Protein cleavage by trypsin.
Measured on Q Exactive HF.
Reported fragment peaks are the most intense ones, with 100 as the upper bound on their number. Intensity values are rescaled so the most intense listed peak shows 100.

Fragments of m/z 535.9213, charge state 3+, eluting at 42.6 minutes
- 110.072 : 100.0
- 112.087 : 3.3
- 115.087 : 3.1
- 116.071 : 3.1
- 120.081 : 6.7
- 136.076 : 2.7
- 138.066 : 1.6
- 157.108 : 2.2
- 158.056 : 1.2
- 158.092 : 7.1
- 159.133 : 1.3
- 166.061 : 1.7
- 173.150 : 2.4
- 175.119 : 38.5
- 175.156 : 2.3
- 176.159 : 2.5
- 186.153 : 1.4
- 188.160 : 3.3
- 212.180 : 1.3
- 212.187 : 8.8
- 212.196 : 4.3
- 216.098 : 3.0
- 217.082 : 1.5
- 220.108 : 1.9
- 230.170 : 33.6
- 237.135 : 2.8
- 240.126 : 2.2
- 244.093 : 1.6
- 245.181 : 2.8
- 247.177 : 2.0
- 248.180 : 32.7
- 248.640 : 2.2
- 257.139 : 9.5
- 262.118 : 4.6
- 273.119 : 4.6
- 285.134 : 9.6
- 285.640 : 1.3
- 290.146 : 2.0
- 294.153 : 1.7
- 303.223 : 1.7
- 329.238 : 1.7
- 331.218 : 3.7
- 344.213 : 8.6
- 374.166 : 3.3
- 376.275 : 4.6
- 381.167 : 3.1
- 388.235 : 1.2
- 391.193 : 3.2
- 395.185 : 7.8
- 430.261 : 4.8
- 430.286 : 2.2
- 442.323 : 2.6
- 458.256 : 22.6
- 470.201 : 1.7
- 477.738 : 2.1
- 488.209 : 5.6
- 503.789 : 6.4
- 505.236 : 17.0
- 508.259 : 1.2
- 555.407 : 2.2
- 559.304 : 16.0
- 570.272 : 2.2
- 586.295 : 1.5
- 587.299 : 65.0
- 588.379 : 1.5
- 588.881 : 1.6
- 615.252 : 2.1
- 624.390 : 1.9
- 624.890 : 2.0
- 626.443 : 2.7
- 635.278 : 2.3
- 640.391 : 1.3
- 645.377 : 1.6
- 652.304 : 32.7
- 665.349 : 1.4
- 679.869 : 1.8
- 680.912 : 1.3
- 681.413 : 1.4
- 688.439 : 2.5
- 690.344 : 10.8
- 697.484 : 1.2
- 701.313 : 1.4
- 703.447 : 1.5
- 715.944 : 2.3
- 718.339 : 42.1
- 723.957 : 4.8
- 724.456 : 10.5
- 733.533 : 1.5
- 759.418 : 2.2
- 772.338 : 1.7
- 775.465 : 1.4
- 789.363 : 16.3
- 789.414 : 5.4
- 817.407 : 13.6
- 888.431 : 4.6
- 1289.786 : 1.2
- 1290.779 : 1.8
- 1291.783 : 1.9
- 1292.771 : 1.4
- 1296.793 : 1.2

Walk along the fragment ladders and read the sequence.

The precursor at m/z 535.9213 with charge 3+ has a neutral mass of 1604.742 Da.

y series, reading in from the C-terminus, initial value water plus a proton (19.018):
y1 175.119: +156.101 = R
y2 290.146: +115.027 = D
y3 391.193: +101.047 = T
y4 505.236: +114.043 = N
y5 652.304: +147.068 = F
y6 789.363: +137.059 = H
y7 888.431: +99.068 = V
Delta (MH+ - last y): 717.32 = a gap of unknown composition

b-ion series, N-terminus onward, starting at 1.007 (a proton):
b1 344.213: +343.206 = N with the terminal +229.16
b2 458.256: +114.043 = N
b3 587.299: +129.043 = E
b4 718.339: +131.040 = M
b5 817.407: +99.068 = V

The spectrum is assigned to (tmt)-NNEMVHFNTDR, calculated mass 1604.757 Da.

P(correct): 99%
Peak labels: 175.119 y1, 290.146 y2, 391.193 y3, 505.236 y4, 652.304 y5, 789.363 y6, 395.185 y6(2+), 888.431 y7, 344.213 b1, 458.256 b2, 587.299 b3, 718.339 b4, 817.407 b5, 477.738 b6(2+), 157.108 y1-H2O, 158.092 y1-NH3, 273.119 y2-NH3, 374.166 y3-NH3, 488.209 y4-NH3, 635.278 y5-NH3, 772.338 y6-NH3, 570.272 b3-NH3, 701.313 b4-NH3, 430.261 a2, 559.304 a3, 690.344 a4, 789.414 a5, 216.098 internal NT, 217.082 internal TD, 237.135 internal VH, 244.093 internal NE, 257.139 internal HF-CO, 262.118 internal FN, 285.134 internal HF, 110.072 immonium H, 112.087 immonium R-NH3, 120.081 immonium F, 230.170 intact tag